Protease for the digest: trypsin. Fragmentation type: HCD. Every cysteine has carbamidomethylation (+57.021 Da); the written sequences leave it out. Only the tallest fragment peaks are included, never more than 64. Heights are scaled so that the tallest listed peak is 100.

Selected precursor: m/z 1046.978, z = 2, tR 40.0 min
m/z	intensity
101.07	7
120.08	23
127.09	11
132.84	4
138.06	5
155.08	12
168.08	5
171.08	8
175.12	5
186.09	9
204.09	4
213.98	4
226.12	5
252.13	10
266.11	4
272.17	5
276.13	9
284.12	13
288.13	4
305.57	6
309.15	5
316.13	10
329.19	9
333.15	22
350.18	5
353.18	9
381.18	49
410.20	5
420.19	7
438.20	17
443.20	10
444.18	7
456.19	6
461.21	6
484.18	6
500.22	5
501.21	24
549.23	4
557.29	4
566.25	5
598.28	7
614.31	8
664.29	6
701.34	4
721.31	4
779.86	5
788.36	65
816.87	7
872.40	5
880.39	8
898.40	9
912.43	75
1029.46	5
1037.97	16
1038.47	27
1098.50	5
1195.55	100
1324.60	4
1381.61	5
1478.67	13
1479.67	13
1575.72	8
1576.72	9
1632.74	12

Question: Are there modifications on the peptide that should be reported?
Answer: No modifications to list.

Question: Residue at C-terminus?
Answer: That is arginine (R).

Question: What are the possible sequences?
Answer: QGFQGPPGEPGEPGGSGPMGPR, almost certain, 99%

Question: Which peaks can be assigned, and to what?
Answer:
1195.55  y13
912.43  y10
788.36  y17++
381.18  PPGE internal
1038.47  precursor-NH3++
501.21  b5-NH3
120.08  imm F
333.15  b3
438.20  PGEPG internal
1037.97  precursor-H2O++
1479.67  y16 isotope
284.12  PGE internal
1478.67  y16
155.08  GP internal
1632.74  y18
127.09  GP-CO internal
316.13  b3-NH3
252.13  GPP internal
443.20  b4-H2O
1576.72  y17 isotope
276.13  FQ internal
186.09  b2
329.19  y3
898.40  b9
614.31  y6
1575.72  y17
880.39  b9-H2O
816.87  y18++
101.07  a1
598.28  y13++
444.18  b4-NH3
461.21  b4
168.08  b2-H2O
1381.61  y15
175.12  y1
1098.50  y12
272.17  y2
500.22  b5-H2O
309.15  GPPG internal
266.11  PGE-H2O internal
1324.60  y14
701.34  y7
557.29  y5

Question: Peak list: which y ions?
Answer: y1, y2, y3, y5, y6, y7, y10, y12, y13, y14, y15, y16, y17 and y18.

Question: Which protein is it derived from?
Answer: Collagen alpha-1(I) chain (Col1a1, P11087), residues 188 to 209; the same sequence is also encoded elsewhere (other genes: 1).

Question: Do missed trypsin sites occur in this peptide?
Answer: Missed sites: 0.

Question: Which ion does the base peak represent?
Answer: It is y13 at m/z 1195.55: the last 13 residues (PGEPGGSGPMGPR), charge 1+.